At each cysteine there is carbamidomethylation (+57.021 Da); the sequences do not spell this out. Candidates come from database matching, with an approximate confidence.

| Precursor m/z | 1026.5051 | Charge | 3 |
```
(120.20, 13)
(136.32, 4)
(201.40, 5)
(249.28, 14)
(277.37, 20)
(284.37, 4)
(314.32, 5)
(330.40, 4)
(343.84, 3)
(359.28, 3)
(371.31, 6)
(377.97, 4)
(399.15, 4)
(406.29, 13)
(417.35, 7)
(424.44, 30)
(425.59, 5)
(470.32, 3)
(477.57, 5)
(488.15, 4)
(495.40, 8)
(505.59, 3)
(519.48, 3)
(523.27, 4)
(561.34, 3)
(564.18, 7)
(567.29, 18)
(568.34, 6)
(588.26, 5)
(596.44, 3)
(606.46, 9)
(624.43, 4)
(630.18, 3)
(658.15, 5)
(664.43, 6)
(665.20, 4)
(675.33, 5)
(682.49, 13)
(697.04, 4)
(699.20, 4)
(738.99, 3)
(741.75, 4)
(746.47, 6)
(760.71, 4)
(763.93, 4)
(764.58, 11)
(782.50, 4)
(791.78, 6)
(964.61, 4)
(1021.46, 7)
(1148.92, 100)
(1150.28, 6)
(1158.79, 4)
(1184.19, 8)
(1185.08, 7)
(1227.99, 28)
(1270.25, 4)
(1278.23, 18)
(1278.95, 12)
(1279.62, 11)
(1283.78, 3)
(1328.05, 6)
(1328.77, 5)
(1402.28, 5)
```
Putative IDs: {"EFFVTSAPWSVIDQQAIHPELN[+0.9840]GATYR": "tentative, 40%"}
Neutral mass: 3076.493 Da
Explained peaks:
1148.92,y20++
424.44,b3
1227.99,y22++
277.37,b2
567.29,y5
1278.23,y23++
249.28,a2
682.49,y6
120.20,Imm-F
406.29,b3-H2O
764.58,b7-H2O
606.46,b5-H2O
1184.19,y21++
664.43,y6-H2O
1328.05,y24++
568.34,y5 13C
425.59,b3 13C
782.50,b7
523.27,b4
136.32,Imm-Y
624.43,b5
1158.79,y10
284.37,y5++

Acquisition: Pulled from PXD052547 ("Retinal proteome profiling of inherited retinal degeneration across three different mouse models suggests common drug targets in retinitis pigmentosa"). The sample was prepared from Mus musculus. Recorded for this sample: material: retina; genotype: RhoP23H/WT heterozygous; health: retinitis pigmentosa model (autosomal dominant). enzyme=trypsin. The mass spectrometer used was Orbitrap Fusion Lumos, with HCD as the fragmentation method. Fragment tolerance: 0.5 m/z.